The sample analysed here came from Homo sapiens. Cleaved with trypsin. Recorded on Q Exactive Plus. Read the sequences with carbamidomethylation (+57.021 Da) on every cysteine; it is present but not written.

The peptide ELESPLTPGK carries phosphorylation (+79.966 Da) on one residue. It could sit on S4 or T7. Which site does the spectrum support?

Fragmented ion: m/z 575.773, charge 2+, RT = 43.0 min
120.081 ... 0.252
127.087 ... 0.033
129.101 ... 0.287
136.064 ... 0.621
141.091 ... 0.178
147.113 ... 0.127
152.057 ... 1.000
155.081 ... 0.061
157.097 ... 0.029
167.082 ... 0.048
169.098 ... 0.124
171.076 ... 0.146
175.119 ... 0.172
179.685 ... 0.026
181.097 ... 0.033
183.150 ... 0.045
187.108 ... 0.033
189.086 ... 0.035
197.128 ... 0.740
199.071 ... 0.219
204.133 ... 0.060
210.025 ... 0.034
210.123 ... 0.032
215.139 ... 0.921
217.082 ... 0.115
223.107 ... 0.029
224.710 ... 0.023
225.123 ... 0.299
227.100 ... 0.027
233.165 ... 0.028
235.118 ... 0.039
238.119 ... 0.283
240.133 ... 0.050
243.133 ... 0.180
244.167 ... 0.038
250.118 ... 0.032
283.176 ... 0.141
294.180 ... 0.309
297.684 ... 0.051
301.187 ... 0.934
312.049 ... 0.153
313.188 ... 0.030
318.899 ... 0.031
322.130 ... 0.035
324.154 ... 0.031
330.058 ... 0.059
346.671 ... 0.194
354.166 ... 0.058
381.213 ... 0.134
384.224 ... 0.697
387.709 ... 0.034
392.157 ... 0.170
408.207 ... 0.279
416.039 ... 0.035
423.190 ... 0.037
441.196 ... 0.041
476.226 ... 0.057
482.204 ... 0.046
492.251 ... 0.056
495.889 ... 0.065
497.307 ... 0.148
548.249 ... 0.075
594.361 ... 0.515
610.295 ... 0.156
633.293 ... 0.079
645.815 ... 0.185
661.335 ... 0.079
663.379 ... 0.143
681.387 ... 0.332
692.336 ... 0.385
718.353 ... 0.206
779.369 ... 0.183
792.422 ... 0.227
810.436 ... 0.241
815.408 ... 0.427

Localized to T7: ELESPLT[+79.9663]PGK. Compatible with y6(2+) at 346.671, y4 at 482.204 and y6 at 692.336: T7. Not compatible: S4.

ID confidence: 99%
Ions assigned: 127.09 is internal-PG-28 | 129.10 is y1-18 | 147.11 is y1 | 155.08 is internal-PG | 187.11 is y2-17 | 189.09 is internal-ES-28 | 199.07 is internal-ES-18 | 204.13 is y2 | 215.14 is a2 | 217.08 is internal-ES | 225.12 is b2-18 | 243.13 is b2 | 283.18 is y3-18 | 297.68 is y6-98(2+) | 301.19 is y3 | 346.67 is y6(2+) | 354.17 is b3-18 | 384.22 is y4-98 | 392.16 is internal-PLT[+79.9663] | 441.20 is b4-18 | 482.20 is y4 | 497.31 is y5-98 | 594.36 is y6-98 | 681.39 is y7-98 | 692.34 is y6 | 779.37 is y7 | 810.44 is y8-98